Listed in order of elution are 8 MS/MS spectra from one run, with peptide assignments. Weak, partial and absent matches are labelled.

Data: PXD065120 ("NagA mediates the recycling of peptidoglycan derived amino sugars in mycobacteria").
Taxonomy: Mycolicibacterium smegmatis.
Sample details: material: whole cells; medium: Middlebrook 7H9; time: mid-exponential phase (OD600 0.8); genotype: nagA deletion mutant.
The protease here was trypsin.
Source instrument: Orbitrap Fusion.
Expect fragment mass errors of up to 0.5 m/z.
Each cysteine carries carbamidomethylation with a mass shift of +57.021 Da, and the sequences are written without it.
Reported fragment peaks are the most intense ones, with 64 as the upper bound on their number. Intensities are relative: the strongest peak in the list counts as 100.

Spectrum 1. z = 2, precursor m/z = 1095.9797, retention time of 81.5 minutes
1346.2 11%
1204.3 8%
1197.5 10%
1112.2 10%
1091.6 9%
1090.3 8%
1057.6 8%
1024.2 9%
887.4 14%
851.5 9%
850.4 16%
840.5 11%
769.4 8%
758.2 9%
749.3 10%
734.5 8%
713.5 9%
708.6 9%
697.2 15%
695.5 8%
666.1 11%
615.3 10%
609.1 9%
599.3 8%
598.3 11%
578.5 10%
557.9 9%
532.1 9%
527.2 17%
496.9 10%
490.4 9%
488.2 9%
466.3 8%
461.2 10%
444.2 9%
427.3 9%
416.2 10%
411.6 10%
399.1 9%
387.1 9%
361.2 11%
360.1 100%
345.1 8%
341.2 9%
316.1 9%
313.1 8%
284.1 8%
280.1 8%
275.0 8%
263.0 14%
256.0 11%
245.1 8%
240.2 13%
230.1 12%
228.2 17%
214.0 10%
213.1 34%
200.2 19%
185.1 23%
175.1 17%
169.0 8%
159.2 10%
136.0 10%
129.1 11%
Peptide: AAADEASAAEESAIEQVSTPDE [0.90]
Explained intensity: 23% | Order taken from the database: A1-E10, E11-S18, D21-E22
Assigned peaks:
1346.2 11% unassigned
1204.3 8% unassigned
1197.5 10% unassigned
1112.2 10% unassigned
1091.6 9% unassigned
1090.3 8% unassigned
1057.6 8% unassigned
1024.2 9% unassigned
887.4 14% b10
851.5 9% unassigned
850.4 16% unassigned
840.5 11% unassigned
769.4 8% unassigned
758.2 9% b9 or y7-NH3
749.3 10% unassigned
734.5 8% unassigned
713.5 9% unassigned
708.6 9% unassigned
697.2 15% unassigned
695.5 8% unassigned
666.1 11% unassigned
615.3 10% unassigned
609.1 9% unassigned
599.3 8% unassigned
598.3 11% b7-H2O
578.5 10% unassigned
557.9 9% unassigned
532.1 9% unassigned
527.2 17% unassigned
496.9 10% unassigned
490.4 9% unassigned
488.2 9% unassigned
466.3 8% unassigned
461.2 10% y4
444.2 9% unassigned
427.3 9% unassigned
416.2 10% unassigned
411.6 10% unassigned
399.1 9% unassigned
387.1 9% unassigned
361.2 11% y3+i
360.1 100% y3
345.1 8% unassigned
341.2 9% unassigned
316.1 9% unassigned
313.1 8% unassigned
284.1 8% unassigned
280.1 8% unassigned
275.0 8% unassigned
263.0 14% y2
256.0 11% unassigned
245.1 8% y2-H2O
240.2 13% unassigned
230.1 12% unassigned
228.2 17% unassigned
214.0 10% unassigned
213.1 34% unassigned
200.2 19% unassigned
185.1 23% unassigned
175.1 17% unassigned
169.0 8% unassigned
159.2 10% unassigned
136.0 10% unassigned
129.1 11% unassigned

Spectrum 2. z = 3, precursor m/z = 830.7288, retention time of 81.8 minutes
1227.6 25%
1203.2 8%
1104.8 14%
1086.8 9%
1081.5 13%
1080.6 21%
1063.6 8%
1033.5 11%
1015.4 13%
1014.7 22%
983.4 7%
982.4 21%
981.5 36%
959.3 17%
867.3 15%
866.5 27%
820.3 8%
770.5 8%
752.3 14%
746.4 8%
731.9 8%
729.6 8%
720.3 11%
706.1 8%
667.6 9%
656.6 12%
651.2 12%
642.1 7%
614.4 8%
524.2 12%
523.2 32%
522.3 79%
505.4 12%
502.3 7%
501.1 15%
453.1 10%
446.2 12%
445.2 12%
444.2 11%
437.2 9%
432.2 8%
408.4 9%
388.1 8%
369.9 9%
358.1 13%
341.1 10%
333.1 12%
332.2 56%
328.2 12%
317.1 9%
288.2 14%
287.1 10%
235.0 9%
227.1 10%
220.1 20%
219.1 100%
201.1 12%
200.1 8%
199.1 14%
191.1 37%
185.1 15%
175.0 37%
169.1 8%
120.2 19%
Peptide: AFLLQGGDCAETFVDNTEPHIR [0.99]
Explained intensity: 61% | Source protein: Phospho-2-dehydro-3-deoxyheptonate aldolase AroG (aroG, A0R033) | Taxon: Mycolicibacterium smegmatis | Order taken from the database: A1-F2, Q5-A10, E11-T12, N16-T17, P19-H20
Assigned peaks:
1227.6 25% y10
1203.2 8% unassigned
1104.8 14% unassigned
1086.8 9% unassigned
1081.5 13% y9+i
1080.6 21% y9
1063.6 8% y9-NH3
1033.5 11% b10
1015.4 13% unassigned
1014.7 22% y18-H2O(2+)
983.4 7% unassigned
982.4 21% y8+i
981.5 36% y8
959.3 17% unassigned
867.3 15% unassigned
866.5 27% y7
820.3 8% unassigned
770.5 8% unassigned
752.3 14% y6 or y20-H2O(3+)
746.4 8% b14-H2O(2+)
731.9 8% unassigned
729.6 8% y12(2+)
720.3 11% unassigned
706.1 8% b13(2+)
667.6 9% unassigned
656.6 12% unassigned
651.2 12% y5
642.1 7% unassigned
614.4 8% y10(2+)
524.2 12% unassigned
523.2 32% y4+i
522.3 79% y4
505.4 12% unassigned
502.3 7% unassigned
501.1 15% unassigned
453.1 10% unassigned
446.2 12% unassigned
445.2 12% b4
444.2 11% unassigned
437.2 9% unassigned
432.2 8% unassigned
408.4 9% unassigned
388.1 8% unassigned
369.9 9% unassigned
358.1 13% unassigned
341.1 10% unassigned
333.1 12% unassigned
332.2 56% b3
328.2 12% unassigned
317.1 9% unassigned
288.2 14% y2
287.1 10% unassigned
235.0 9% unassigned
227.1 10% unassigned
220.1 20% unassigned
219.1 100% b2
201.1 12% b2-H2O
200.1 8% unassigned
199.1 14% unassigned
191.1 37% a2
185.1 15% unassigned
175.0 37% y1
169.1 8% unassigned
120.2 19% imm F

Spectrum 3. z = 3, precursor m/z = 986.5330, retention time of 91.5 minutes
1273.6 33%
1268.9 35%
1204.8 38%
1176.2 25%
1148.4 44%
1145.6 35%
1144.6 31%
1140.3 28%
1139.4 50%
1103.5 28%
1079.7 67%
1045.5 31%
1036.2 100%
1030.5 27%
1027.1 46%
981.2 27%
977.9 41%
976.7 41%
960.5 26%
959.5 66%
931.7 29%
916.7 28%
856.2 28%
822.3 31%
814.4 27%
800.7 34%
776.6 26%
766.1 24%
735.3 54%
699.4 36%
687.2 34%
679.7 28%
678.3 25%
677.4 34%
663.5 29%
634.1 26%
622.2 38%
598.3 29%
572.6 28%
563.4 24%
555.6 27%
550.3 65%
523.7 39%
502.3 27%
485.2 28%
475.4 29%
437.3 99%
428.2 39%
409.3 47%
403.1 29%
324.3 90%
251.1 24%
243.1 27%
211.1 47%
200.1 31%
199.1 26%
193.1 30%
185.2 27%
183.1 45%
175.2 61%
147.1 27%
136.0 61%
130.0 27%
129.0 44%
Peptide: LPLLILHSPTDNTVGIENASHIFQTAR [0.99]
Explained intensity: 47% | Source protein: Hydrolase of the alpha/beta superfamily protein (MSMEG_6597, A0R6M1) | Taxon: Mycolicibacterium smegmatis | Order taken from the database: L1-P2, P9-N12, T13-I16, S20-H21, Q24-A26
Assigned peaks:
1273.6 33% y11
1268.9 35% unassigned
1204.8 38% y22(2+)
1176.2 25% unassigned
1148.4 44% y21(2+)
1145.6 35% unassigned
1144.6 31% y10
1140.3 28% unassigned
1139.4 50% unassigned
1103.5 28% unassigned
1079.7 67% y20(2+)
1045.5 31% unassigned
1036.2 100% y19(2+)
1030.5 27% y9
1027.1 46% unassigned
981.2 27% unassigned
977.9 41% unassigned
976.7 41% unassigned
960.5 26% y8+i
959.5 66% y8
931.7 29% unassigned
916.7 28% y25(3+)
856.2 28% unassigned
822.3 31% y15(2+)
814.4 27% unassigned
800.7 34% b7
776.6 26% unassigned
766.1 24% y21(3+)
735.3 54% y6
699.4 36% unassigned
687.2 34% unassigned
679.7 28% unassigned
678.3 25% unassigned
677.4 34% unassigned
663.5 29% b6
634.1 26% unassigned
622.2 38% y5
598.3 29% unassigned
572.6 28% unassigned
563.4 24% unassigned
555.6 27% unassigned
550.3 65% b5
523.7 39% unassigned
502.3 27% unassigned
485.2 28% unassigned
475.4 29% y4
437.3 99% b4
428.2 39% unassigned
409.3 47% unassigned
403.1 29% unassigned
324.3 90% b3
251.1 24% unassigned
243.1 27% unassigned
211.1 47% b2
200.1 31% unassigned
199.1 26% unassigned
193.1 30% b2-H2O
185.2 27% unassigned
183.1 45% a2
175.2 61% y1
147.1 27% unassigned
136.0 61% unassigned
130.0 27% unassigned
129.0 44% unassigned

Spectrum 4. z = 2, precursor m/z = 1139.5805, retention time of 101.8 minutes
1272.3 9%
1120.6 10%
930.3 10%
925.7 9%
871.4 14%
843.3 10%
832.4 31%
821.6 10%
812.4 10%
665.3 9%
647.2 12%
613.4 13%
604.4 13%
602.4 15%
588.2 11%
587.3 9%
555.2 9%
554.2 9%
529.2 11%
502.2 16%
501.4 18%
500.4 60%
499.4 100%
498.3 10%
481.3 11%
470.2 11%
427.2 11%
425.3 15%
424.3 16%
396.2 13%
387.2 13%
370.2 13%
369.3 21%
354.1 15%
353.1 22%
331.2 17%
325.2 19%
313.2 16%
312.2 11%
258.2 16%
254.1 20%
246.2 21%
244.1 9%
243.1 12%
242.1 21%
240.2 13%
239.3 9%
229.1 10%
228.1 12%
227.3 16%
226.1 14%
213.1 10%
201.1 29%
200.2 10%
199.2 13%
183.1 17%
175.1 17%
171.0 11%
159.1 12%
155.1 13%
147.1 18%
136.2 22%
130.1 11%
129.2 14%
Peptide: EALQQEFNYANVMQIPGVVK [0.90]
Explained intensity: 26% | Source protein: Large ribosomal subunit protein uL5 (rplE, A0QSG1) | Taxon: Mycolicibacterium smegmatis | Order taken from the database: E1-A2, L3-V12, M13-I15, P16-V18
Assigned peaks:
1272.3 9% unassigned
1120.6 10% unassigned
930.3 10% unassigned
925.7 9% unassigned
871.4 14% y8
843.3 10% unassigned
832.4 31% unassigned
821.6 10% unassigned
812.4 10% unassigned
665.3 9% unassigned
647.2 12% unassigned
613.4 13% unassigned
604.4 13% unassigned
602.4 15% unassigned
588.2 11% unassigned
587.3 9% unassigned
555.2 9% unassigned
554.2 9% unassigned
529.2 11% unassigned
502.2 16% unassigned
501.4 18% unassigned
500.4 60% unassigned
499.4 100% y5
498.3 10% unassigned
481.3 11% y5-H2O
470.2 11% unassigned
427.2 11% unassigned
425.3 15% unassigned
424.3 16% b4-H2O
396.2 13% unassigned
387.2 13% unassigned
370.2 13% unassigned
369.3 21% unassigned
354.1 15% unassigned
353.1 22% unassigned
331.2 17% unassigned
325.2 19% unassigned
313.2 16% unassigned
312.2 11% unassigned
258.2 16% unassigned
254.1 20% unassigned
246.2 21% y2
244.1 9% unassigned
243.1 12% unassigned
242.1 21% unassigned
240.2 13% unassigned
239.3 9% unassigned
229.1 10% unassigned
228.1 12% unassigned
227.3 16% unassigned
226.1 14% unassigned
213.1 10% unassigned
201.1 29% b2
200.2 10% unassigned
199.2 13% unassigned
183.1 17% b2-H2O
175.1 17% unassigned
171.0 11% unassigned
159.1 12% unassigned
155.1 13% unassigned
147.1 18% y1
136.2 22% imm Y
130.1 11% unassigned
129.2 14% y1-H2O

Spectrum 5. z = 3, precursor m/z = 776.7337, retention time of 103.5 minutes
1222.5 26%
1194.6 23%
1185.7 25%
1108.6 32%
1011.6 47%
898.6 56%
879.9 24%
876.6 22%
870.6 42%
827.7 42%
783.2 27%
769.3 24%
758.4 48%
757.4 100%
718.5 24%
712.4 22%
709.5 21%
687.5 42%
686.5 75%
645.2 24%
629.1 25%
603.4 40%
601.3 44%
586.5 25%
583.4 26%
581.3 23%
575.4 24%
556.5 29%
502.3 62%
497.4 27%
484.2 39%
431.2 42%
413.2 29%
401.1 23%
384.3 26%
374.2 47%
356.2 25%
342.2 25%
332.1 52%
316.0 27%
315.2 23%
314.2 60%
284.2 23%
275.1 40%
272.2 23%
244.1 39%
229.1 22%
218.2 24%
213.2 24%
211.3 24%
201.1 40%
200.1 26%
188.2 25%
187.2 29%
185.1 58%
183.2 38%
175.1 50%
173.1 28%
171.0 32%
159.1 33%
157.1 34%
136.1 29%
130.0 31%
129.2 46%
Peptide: DDTVAVIGCGGVGDAAIAGAALVGAK [0.90]
Explained intensity: 35% | Source protein: Zinc-dependent alcohol dehydrogenase AdhE2 (adhE2, I7GBX4) | Taxon: Mycolicibacterium smegmatis | Order taken from the database: D1-T3, V6-A16, G19-L22, A25-K26
Assigned peaks:
1222.5 26% unassigned
1194.6 23% unassigned
1185.7 25% unassigned
1108.6 32% unassigned
1011.6 47% unassigned
898.6 56% unassigned
879.9 24% unassigned
876.6 22% unassigned
870.6 42% y10
827.7 42% unassigned
783.2 27% unassigned
769.3 24% unassigned
758.4 48% y9+i
757.4 100% y9
718.5 24% unassigned
712.4 22% unassigned
709.5 21% unassigned
687.5 42% y8+i
686.5 75% y8
645.2 24% unassigned
629.1 25% unassigned
603.4 40% unassigned
601.3 44% b6 or b13(2+)
586.5 25% unassigned
583.4 26% unassigned
581.3 23% unassigned
575.4 24% unassigned
556.5 29% unassigned
502.3 62% b5
497.4 27% unassigned
484.2 39% b5-H2O
431.2 42% b4
413.2 29% b4-H2O
401.1 23% unassigned
384.3 26% unassigned
374.2 47% y4
356.2 25% y4-H2O
342.2 25% unassigned
332.1 52% b3
316.0 27% unassigned
315.2 23% unassigned
314.2 60% unassigned
284.2 23% unassigned
275.1 40% y3
272.2 23% unassigned
244.1 39% unassigned
229.1 22% unassigned
218.2 24% y2
213.2 24% unassigned
211.3 24% unassigned
201.1 40% unassigned
200.1 26% y2-H2O
188.2 25% unassigned
187.2 29% unassigned
185.1 58% unassigned
183.2 38% unassigned
175.1 50% unassigned
173.1 28% unassigned
171.0 32% unassigned
159.1 33% unassigned
157.1 34% unassigned
136.1 29% unassigned
130.0 31% unassigned
129.2 46% y1-H2O

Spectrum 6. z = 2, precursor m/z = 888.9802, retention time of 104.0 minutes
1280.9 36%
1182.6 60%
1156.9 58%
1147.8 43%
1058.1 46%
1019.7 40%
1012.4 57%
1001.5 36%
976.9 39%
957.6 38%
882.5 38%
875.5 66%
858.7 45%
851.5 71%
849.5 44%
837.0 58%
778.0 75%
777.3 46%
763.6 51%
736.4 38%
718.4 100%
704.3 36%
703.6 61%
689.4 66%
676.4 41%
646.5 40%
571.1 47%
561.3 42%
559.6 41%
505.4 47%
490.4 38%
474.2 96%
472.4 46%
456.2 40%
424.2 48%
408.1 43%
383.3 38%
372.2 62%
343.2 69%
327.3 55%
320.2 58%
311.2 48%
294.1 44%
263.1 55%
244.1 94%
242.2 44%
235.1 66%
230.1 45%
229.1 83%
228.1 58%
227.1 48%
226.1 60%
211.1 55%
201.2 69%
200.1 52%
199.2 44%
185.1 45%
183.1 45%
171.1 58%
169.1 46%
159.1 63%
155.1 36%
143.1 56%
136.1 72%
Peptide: EVLPGVGLYLDGGFGVGK [0.90]
Explained intensity: 14% | Source protein: ATP/GTP-binding integral membrane protein (MSMEG_2788, A0QW31) | Taxon: Mycolicibacterium smegmatis | Order taken from the database: E1-V2, L3-V6, G7-L8, D11-K18
Assigned peaks:
1280.9 36% unassigned
1182.6 60% y12
1156.9 58% unassigned
1147.8 43% unassigned
1058.1 46% unassigned
1019.7 40% unassigned
1012.4 57% y10
1001.5 36% unassigned
976.9 39% unassigned
957.6 38% unassigned
882.5 38% unassigned
875.5 66% unassigned
858.7 45% unassigned
851.5 71% unassigned
849.5 44% y9
837.0 58% unassigned
778.0 75% unassigned
777.3 46% unassigned
763.6 51% unassigned
736.4 38% y8
718.4 100% unassigned
704.3 36% unassigned
703.6 61% unassigned
689.4 66% unassigned
676.4 41% unassigned
646.5 40% unassigned
571.1 47% unassigned
561.3 42% unassigned
559.6 41% unassigned
505.4 47% unassigned
490.4 38% unassigned
474.2 96% unassigned
472.4 46% unassigned
456.2 40% unassigned
424.2 48% unassigned
408.1 43% unassigned
383.3 38% unassigned
372.2 62% unassigned
343.2 69% unassigned
327.3 55% unassigned
320.2 58% unassigned
311.2 48% unassigned
294.1 44% unassigned
263.1 55% unassigned
244.1 94% unassigned
242.2 44% unassigned
235.1 66% unassigned
230.1 45% unassigned
229.1 83% b2
228.1 58% unassigned
227.1 48% unassigned
226.1 60% unassigned
211.1 55% b2-H2O
201.2 69% a2
200.1 52% unassigned
199.2 44% unassigned
185.1 45% unassigned
183.1 45% unassigned
171.1 58% unassigned
169.1 46% unassigned
159.1 63% unassigned
155.1 36% unassigned
143.1 56% unassigned
136.1 72% imm Y

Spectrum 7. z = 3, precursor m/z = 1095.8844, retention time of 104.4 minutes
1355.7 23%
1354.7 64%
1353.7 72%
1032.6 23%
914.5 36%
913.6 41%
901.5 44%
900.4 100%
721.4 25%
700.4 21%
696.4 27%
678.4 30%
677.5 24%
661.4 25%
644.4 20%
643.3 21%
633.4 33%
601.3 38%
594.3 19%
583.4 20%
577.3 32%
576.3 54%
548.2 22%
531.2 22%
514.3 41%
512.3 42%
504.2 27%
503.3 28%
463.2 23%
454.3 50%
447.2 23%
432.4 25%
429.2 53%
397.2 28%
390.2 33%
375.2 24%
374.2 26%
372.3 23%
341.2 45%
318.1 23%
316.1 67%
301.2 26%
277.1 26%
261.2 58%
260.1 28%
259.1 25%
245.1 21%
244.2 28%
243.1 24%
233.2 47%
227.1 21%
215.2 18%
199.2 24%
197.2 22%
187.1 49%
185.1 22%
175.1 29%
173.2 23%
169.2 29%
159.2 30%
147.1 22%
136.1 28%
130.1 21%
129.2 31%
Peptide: SAAYHAVWALADGSDDPALAASIAQATASAALTK [0.60]
Assigned peaks:
1355.7 23% unassigned
1354.7 64% unassigned
1353.7 72% unassigned
1032.6 23% y11
914.5 36% unassigned
913.6 41% unassigned
901.5 44% unassigned
900.4 100% unassigned
721.4 25% unassigned
700.4 21% b7
696.4 27% unassigned
678.4 30% unassigned
677.5 24% unassigned
661.4 25% y7
644.4 20% unassigned
643.3 21% unassigned
633.4 33% unassigned
601.3 38% b6
594.3 19% unassigned
583.4 20% b6-H2O
577.3 32% unassigned
576.3 54% unassigned
548.2 22% unassigned
531.2 22% unassigned
514.3 41% unassigned
512.3 42% b5-H2O
504.2 27% unassigned
503.3 28% y5
463.2 23% unassigned
454.3 50% unassigned
447.2 23% unassigned
432.4 25% y4
429.2 53% unassigned
397.2 28% unassigned
390.2 33% unassigned
375.2 24% unassigned
374.2 26% unassigned
372.3 23% unassigned
341.2 45% unassigned
318.1 23% unassigned
316.1 67% unassigned
301.2 26% b6(2+)
277.1 26% unassigned
261.2 58% unassigned
260.1 28% unassigned
259.1 25% unassigned
245.1 21% unassigned
244.2 28% unassigned
243.1 24% unassigned
233.2 47% unassigned
227.1 21% unassigned
215.2 18% unassigned
199.2 24% unassigned
197.2 22% unassigned
187.1 49% unassigned
185.1 22% unassigned
175.1 29% unassigned
173.2 23% unassigned
169.2 29% unassigned
159.2 30% unassigned
147.1 22% y1
136.1 28% imm Y
130.1 21% unassigned
129.2 31% y1-H2O

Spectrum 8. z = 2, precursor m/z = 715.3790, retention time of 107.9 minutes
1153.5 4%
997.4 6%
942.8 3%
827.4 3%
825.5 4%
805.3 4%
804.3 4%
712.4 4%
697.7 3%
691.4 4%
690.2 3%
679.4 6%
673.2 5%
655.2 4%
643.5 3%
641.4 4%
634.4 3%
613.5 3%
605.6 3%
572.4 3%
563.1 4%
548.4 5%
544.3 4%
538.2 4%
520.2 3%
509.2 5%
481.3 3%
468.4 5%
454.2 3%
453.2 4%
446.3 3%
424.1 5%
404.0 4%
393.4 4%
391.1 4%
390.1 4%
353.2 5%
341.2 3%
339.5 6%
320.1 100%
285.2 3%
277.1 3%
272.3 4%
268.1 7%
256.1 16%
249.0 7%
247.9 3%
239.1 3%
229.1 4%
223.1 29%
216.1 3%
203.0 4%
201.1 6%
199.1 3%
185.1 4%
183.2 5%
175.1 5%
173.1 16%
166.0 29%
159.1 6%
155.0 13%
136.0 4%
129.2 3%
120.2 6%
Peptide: LGPLAGGLGGFGLPGM(+15.99) [0.90]
Explained intensity: 45% | Source protein: Nucleoid-associated protein MSMEG_6280 (MSMEG_6280, A0R5R1) | Taxon: Mycolicibacterium smegmatis | Order taken from the database: L1-P3, L4-G6, G7-L8, G9-G12
Assigned peaks:
1153.5 4% unassigned
997.4 6% b12
942.8 3% unassigned
827.4 3% unassigned
825.5 4% unassigned
805.3 4% unassigned
804.3 4% unassigned
712.4 4% unassigned
697.7 3% unassigned
691.4 4% unassigned
690.2 3% unassigned
679.4 6% b8
673.2 5% unassigned
655.2 4% unassigned
643.5 3% unassigned
641.4 4% unassigned
634.4 3% unassigned
613.5 3% unassigned
605.6 3% unassigned
572.4 3% unassigned
563.1 4% unassigned
548.4 5% b7-H2O
544.3 4% unassigned
538.2 4% a7
520.2 3% unassigned
509.2 5% b6
481.3 3% a6
468.4 5% unassigned
454.2 3% unassigned
453.2 4% unassigned
446.3 3% unassigned
424.1 5% unassigned
404.0 4% unassigned
393.4 4% unassigned
391.1 4% unassigned
390.1 4% unassigned
353.2 5% a4
341.2 3% unassigned
339.5 6% unassigned
320.1 100% y3
285.2 3% unassigned
277.1 3% unassigned
272.3 4% unassigned
268.1 7% b3
256.1 16% unassigned
249.0 7% unassigned
247.9 3% unassigned
239.1 3% unassigned
229.1 4% unassigned
223.1 29% y2
216.1 3% unassigned
203.0 4% unassigned
201.1 6% unassigned
199.1 3% unassigned
185.1 4% unassigned
183.2 5% unassigned
175.1 5% unassigned
173.1 16% unassigned
166.0 29% y1
159.1 6% unassigned
155.0 13% unassigned
136.0 4% unassigned
129.2 3% unassigned
120.2 6% unassigned